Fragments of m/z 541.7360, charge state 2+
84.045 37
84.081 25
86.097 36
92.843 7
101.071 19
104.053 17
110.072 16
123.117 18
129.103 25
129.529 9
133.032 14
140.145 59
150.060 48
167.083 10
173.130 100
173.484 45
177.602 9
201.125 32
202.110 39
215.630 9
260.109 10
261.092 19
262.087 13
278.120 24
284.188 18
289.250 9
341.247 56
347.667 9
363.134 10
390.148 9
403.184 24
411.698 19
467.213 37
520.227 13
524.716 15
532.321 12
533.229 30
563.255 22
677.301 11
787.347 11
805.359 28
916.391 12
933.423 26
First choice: SLSQM(ox)NQQM
How sure: high, 99%
Modifications: oxidation on M5
Precursor error: +3.9 ppm
Intensity explained: 51%
Bonds covered: 5 of 8
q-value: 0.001
From protein: Stromal membrane-associated protein 1 (SMAP1, Q8IYB5)
Position in protein: 420-428
Residues whose order the peaks leave open: S1-L2, S3-M5
Fragment assignments: 84.045 is imm(Q-NH3) | 86.097 is imm(L/I) | 101.071 is imm(Q) | 104.053 is imm(M) | 150.060 is y1 | 173.130 is a2 | 201.125 is b2 | 260.109 is y2-H2O | 261.092 is y2-NH3 | 262.087 is internal-M(ox)N | 278.120 is y2 | 390.148 is internal-QM(ox)N | 520.227 is y4 | 533.229 is precursor-NH3²⁺ | 563.255 is b5 | 677.301 is b6 | 787.347 is b7-H2O | 805.359 is b7 | 916.391 is b8-NH3 | 933.423 is b8

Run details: The material is from Homo sapiens. The sample: run type: fraction series; strain: SK-N-MC expressing HLA-A*02:01; material: cells; health: Ewing sarcoma; treatment: interferon gamma; dose: 100 IU/mL; time: 24 h; extract: HLA class I peptides (bb7.2 immunoprecipitation); fraction: 2. Peptides analyzed as is, no protease digest. Acquired on Orbitrap Fusion with HCD.